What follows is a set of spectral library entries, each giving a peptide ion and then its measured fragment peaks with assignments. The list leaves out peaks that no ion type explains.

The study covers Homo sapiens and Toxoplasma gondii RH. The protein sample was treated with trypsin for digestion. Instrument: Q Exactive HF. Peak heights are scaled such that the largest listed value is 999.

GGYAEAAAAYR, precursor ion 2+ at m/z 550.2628
136.076 154 Y immonium
175.119 47 y1+
278.114 86 b3+
321.156 62 y2-NH3+
409.220 64 y3+
480.258 144 y4+
622.333 722 y6+
733.365 171 y7-H2O+
751.376 917 y7+
804.398 48 y8-H2O+
822.411 999 y8+
Conf.: 0.99

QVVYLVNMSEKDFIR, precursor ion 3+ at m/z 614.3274
120.081 20 F immonium
136.076 68 Y immonium
158.093 19 y1-NH3+
175.119 224 y1+
185.166 25 internal LV-CO
200.140 56 a2+
210.124 18 b2-H2O+
213.160 68 internal LV
214.120 12 internal VN
235.145 28 internal VY-CO
249.160 41 internal YL-CO
263.138 53 internal VY
277.156 33 internal YL
288.203 12 y2+
327.202 31 b3+
376.225 31 internal VYL
435.273 115 y3+
550.299 93 y4+
570.281 161 y9++
585.338 100 b5-H2O+
619.815 159 y10++
676.358 180 y11++
757.886 141 y12++
807.433 270 y6+
894.470 810 y7+
1139.553 999 y9+
1238.624 464 y10+
Conf.: 0.99